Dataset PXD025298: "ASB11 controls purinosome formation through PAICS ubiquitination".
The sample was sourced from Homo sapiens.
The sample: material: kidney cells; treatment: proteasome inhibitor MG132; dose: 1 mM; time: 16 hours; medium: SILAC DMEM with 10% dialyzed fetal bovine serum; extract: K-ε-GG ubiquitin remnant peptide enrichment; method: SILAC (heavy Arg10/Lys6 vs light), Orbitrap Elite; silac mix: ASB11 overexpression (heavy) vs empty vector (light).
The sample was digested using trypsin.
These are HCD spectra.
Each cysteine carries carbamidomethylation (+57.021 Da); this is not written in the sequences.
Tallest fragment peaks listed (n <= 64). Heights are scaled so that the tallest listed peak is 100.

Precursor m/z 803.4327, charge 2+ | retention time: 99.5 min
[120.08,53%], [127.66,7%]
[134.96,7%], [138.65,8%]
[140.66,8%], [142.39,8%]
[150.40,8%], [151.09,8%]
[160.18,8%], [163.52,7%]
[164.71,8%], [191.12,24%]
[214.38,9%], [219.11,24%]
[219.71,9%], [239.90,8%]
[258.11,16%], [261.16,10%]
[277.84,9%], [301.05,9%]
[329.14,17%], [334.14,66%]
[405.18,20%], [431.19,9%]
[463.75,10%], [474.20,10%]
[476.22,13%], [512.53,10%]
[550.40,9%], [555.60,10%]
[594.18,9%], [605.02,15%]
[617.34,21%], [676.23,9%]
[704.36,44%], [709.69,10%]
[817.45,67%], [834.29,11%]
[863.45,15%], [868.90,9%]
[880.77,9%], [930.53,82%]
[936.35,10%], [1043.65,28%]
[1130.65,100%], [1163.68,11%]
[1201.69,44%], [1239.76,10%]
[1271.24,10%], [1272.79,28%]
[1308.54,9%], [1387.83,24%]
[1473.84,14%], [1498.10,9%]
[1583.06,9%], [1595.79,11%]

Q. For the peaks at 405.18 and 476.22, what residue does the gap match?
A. The gap comes to 71.04. The residue that fits is alanine (A), residue mass 71.04.

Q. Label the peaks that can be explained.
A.
mz,ion
617.34,y5
704.36,y6 +S
817.45,y7 +L
930.53,y8 +L
1130.65,y10 +SL
1201.69,y11 +A
219.11,b2 +FA
334.14,b3 +D
405.18,b4 +A
476.22,b5 +A
191.12,a2
258.11,int(ADA)
329.14,int(ADAA)
120.08,immonium F

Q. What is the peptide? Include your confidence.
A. {"FADAASLLLSLMTSR(+10.01)": 0.99}

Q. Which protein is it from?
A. Nuclear pore complex protein Nup85 (NUP85, Q9BW27), residues 553 to 567.